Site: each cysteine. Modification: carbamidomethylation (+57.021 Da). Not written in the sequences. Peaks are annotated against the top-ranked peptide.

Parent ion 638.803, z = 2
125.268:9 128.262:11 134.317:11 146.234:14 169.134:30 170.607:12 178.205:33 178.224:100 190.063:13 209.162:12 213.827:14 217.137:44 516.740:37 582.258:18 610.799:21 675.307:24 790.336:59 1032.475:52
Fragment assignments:
- 217.137: a2
- 516.740: y7^2
- 582.258: y8^2
- 675.307: y5
- 790.336: y6
- 1032.475: y7
Likeliest peptide: LMK(gg)DYYSSR
Conf.: 99%
Alternatives: none in contention
Mods: a diglycine remnant of ubiquitin on K3
Elemental formula: C55H85N15O18S
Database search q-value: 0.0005
From protein: Protein CMSS1 (CMSS1, Q9BQ75)
Residues: 98-106
Species: Homo sapiens
Measured neutral mass: 1275.591 Da

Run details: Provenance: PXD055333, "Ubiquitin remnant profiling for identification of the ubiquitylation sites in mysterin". The material is from Homo sapiens. Experimental condition: strain: HEK293T; material: cells; extract: K-ε-GG ubiquitin remnant peptide enrichment. Proteolysis: trypsin. Measured on Orbitrap Fusion Lumos (HCD).